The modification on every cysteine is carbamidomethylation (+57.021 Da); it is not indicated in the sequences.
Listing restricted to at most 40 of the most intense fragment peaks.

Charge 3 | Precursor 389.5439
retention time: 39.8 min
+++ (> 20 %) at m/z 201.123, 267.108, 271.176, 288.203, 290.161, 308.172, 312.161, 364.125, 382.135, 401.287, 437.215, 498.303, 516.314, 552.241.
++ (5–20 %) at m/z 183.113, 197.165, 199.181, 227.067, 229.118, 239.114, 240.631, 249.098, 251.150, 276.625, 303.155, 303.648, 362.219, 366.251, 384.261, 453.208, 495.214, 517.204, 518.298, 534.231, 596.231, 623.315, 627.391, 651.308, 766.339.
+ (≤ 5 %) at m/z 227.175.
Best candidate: GLHEDVDLLR
Estimated probability: 99%
Other possibilities: none in contention
Modifications: none
Elemental formula: C50H83N15O17
Backbone bonds with an ion: 6 of 9
From protein: Uncharacterized protein (LMXM_14_1220, E9APW9)
Organism: Leishmania mexicana
Measured neutral mass: 1165.610 Da
Peak assignments:
- y2, 288.203
- y3, 401.287
- y4, 516.314
- b5, 552.241
- internal-HED, 382.135
- b3, 308.172
- internal-DL-CO, 201.123
- b3-H2O, 290.161
- internal-HED-H2O, 364.125
- y2-NH3, 271.176
- y4-H2O, 498.303
- b4, 437.215
- internal-HE, 267.108
- b5-H2O, 534.231
- internal-DL, 229.118
- b6, 651.308
- b7, 766.339
- internal-LL-CO, 199.181
- internal-HE-CO, 239.114
- internal-LH, 251.150
- internal-HE-H2O, 249.098
- y3-NH3, 384.261
- a6, 623.315
- b5^2+, 276.625
- internal-LL, 227.175

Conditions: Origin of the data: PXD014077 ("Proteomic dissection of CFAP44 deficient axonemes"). Source organism: Leishmania mexicana MHOM/GT/2001/U1103. The study asks how loss of the axonemal protein CFAP44 changes the protein composition of the Leishmania mexicana flagellar axoneme. Flagellar skeletons were purified from CFAP44 knockout promastigotes and the parental Cas9 T7 line and compared by label-free quantitative proteomics. Protease: trypsin. MS instrument: Q Exactive | fragmentation: HCD.